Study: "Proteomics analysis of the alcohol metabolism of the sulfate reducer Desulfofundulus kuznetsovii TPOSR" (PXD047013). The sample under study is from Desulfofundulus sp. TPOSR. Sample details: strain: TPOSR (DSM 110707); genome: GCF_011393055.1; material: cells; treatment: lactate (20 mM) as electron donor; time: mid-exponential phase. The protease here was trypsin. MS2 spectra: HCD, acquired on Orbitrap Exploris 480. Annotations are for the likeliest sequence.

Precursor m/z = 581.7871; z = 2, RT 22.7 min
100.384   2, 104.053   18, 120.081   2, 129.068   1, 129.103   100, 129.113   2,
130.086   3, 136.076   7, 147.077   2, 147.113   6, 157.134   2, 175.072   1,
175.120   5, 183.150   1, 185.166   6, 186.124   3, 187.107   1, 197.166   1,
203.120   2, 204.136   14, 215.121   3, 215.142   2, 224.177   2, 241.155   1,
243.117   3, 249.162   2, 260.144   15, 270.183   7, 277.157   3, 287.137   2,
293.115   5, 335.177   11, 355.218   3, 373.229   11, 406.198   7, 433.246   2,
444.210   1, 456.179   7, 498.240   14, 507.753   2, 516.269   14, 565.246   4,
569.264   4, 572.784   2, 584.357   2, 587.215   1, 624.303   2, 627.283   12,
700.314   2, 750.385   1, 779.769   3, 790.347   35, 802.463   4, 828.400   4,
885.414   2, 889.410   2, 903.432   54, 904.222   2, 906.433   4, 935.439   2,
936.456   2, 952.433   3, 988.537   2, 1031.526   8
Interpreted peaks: 129.103 is y1-18, 903.432 is y7, 790.347 is y6, 104.053 is immonium M, 260.144 is b2, 498.240 is y4, 516.269 is y8(2+), 204.136 is y2, 627.283 is y5, 373.229 is b3, 335.177 is y3, 1031.526 is y8, 136.076 is immonium Y, 406.198 is internal-LYE, 456.179 is internal-YEY, 147.113 is y1, 293.115 is internal-YE, 569.264 is internal-LYEY, 828.400 is b6, 355.218 is b3-18, 130.086 is y1-17, 243.117 is b2-17, 186.124 is y2-18, 277.157 is internal-LY, 507.753 is y8-17(2+), 572.784 is parent-18(2+), 885.414 is y7-18, 249.162 is internal-LY-28, 187.107 is y2-17
Peptide matches:
* MKLYEYMGK: confident
Chemical formula: C53H83N11O14S2
Share of listed intensity explained: 82%
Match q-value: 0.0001